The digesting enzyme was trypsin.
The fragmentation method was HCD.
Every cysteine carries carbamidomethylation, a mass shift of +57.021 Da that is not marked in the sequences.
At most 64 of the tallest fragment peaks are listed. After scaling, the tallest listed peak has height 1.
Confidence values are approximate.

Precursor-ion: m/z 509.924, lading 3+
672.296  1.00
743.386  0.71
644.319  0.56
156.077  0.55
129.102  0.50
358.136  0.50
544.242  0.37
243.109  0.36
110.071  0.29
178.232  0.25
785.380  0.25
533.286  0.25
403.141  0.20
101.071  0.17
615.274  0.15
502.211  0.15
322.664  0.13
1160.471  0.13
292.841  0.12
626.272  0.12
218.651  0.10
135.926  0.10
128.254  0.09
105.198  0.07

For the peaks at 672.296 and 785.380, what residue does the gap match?
A residue mass of 113.084, that of leucine or isoleucine (L/I), matches the observed gap of 113.084.

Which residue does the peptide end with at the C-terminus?
Histidine (H)

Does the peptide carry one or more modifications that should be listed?
No, nothing to report.

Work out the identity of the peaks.
156.077 [y_1 +H], 243.109 [y_2 +S], 358.136 [y_3 +D], 544.242 [y_5 +SV], 615.274 [y_6 +A], 672.296 [y_7 +G], 785.380 [y_8 +I], 644.319 [b_5], 322.664 [b_5++], 743.386 [b_6 +V], 403.141 [internal NCQ], 502.211 [internal NCQV], 101.071 [immonium Q], 110.071 [immonium H]

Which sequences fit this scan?
#1 KLNCQVIGASVDSH [99%]

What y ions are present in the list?
y1, y2, y3, y5, y6, y7 and y8.

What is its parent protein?
Peroxiredoxin-1 (PRDX1, Q5E947, Bos taurus), residues 68 to 81 (not unique: other genes encoding it, 4).